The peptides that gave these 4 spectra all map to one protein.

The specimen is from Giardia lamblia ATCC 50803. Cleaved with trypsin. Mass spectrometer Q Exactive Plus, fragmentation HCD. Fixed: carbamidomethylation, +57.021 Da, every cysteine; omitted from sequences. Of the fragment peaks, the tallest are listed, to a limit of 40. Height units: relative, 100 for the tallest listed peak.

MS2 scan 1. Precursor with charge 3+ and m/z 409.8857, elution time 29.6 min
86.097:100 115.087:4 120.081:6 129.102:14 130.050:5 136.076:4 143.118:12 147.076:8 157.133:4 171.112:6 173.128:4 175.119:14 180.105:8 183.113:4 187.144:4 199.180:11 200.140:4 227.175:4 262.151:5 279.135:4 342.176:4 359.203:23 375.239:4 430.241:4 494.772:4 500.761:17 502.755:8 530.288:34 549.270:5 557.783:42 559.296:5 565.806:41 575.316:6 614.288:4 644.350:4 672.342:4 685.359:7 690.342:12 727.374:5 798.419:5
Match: INLRDDAAPSR
Confidence: high
Peak identities:
175.12  y1
262.15  y2
359.20  y3
180.11  y3++
430.24  y4
500.76  y9++
557.78  y10++
727.37  b6
342.18  y3-NH3
549.27  y10-NH3++
200.14  a2
86.10  imm L/I

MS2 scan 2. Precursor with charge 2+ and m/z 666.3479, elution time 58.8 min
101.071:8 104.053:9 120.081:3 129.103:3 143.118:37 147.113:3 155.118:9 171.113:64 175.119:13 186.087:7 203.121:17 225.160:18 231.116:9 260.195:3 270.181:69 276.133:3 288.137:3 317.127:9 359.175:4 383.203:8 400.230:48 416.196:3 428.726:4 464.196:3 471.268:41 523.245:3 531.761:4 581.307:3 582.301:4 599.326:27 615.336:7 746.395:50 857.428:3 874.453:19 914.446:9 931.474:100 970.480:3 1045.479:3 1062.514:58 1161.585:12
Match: GIVMGQFQAPQR
Confidence: high
Peak identities:
175.12  y1
400.23  y3
471.27  y4
599.33  y5
746.40  y6
874.45  y7
931.47  y8
1062.51  y9
531.76  y9++
1161.59  y10
171.11  b2
270.18  b3
383.20  y3-NH3
582.30  y5-NH3
857.43  y7-NH3
1045.48  y9-NH3
523.25  y9-NH3++
143.12  a2
186.09  int GQ
203.12  int VM-CO
231.12  int VM
276.13  int QF
288.14  int VMG
317.13  int MGQ
416.20  int VMGQ
464.20  int MGQF
101.07  imm Q
104.05  imm M
120.08  imm F

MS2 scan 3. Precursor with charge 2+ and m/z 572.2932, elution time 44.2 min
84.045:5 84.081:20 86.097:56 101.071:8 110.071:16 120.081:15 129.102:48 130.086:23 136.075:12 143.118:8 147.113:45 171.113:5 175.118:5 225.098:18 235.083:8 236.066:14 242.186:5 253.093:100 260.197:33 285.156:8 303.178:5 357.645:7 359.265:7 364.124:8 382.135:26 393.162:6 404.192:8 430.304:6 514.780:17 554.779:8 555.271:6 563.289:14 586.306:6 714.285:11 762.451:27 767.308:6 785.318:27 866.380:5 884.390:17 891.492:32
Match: DHEGFQAVLK
Confidence: high
Peak identities:
147.11  y1
260.20  y2
359.27  y3
430.30  y4
762.45  y7
891.49  y8
514.78  y9++
253.09  b2
382.14  b3
714.29  b6
357.65  b6++
785.32  b7
393.16  b7++
884.39  b8
129.10  y1-H2O
130.09  y1-NH3
242.19  y2-H2O
235.08  b2-H2O
364.12  b3-H2O
767.31  b7-H2O
866.38  b8-H2O
225.10  a2
563.29  precursor-H2O++
143.12  int AV-CO
171.11  int AV
404.19  int GFQA
84.05  imm E-H2O
84.08  imm K-NH3
86.10  imm L/I
101.07  imm Q
110.07  imm H
120.08  imm F

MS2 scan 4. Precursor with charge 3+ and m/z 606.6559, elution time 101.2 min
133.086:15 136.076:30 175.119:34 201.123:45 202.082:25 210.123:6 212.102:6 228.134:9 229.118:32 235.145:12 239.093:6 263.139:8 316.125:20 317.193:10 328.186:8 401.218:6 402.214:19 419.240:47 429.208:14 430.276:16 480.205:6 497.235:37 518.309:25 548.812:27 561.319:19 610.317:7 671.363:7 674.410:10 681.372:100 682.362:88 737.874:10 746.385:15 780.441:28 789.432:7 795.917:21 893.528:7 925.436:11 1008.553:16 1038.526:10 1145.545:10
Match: SNNLPNGLDLVYVPFR
Confidence: high
Peak identities:
175.12  y1
419.24  y3
210.12  y3++
518.31  y4
681.37  y5
780.44  y6
893.53  y7
1008.55  y8
561.32  y9++
202.08  b2
316.13  b3
429.21  b4
925.44  b9
1038.53  b10
402.21  y3-NH3
201.12  int LD-CO
212.10  int PN
228.13  int NL
229.12  int LD
235.15  int VY-CO
263.14  int VY
328.19  int DLV
497.24  int PNGLD
610.32  int PNGLDL
136.08  imm Y

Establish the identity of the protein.
Arginine deiminase (GL50803_00112103, E2RU36, Giardia intestinalis).

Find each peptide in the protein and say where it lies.
DHEGFQAVLK (59-68), GIVMGQFQAPQR (183-194), SNNLPNGLDLVYVPFR (398-413), INLRDDAAPSR (486-496).

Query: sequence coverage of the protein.
That is 49 of 580 residues, so 8%.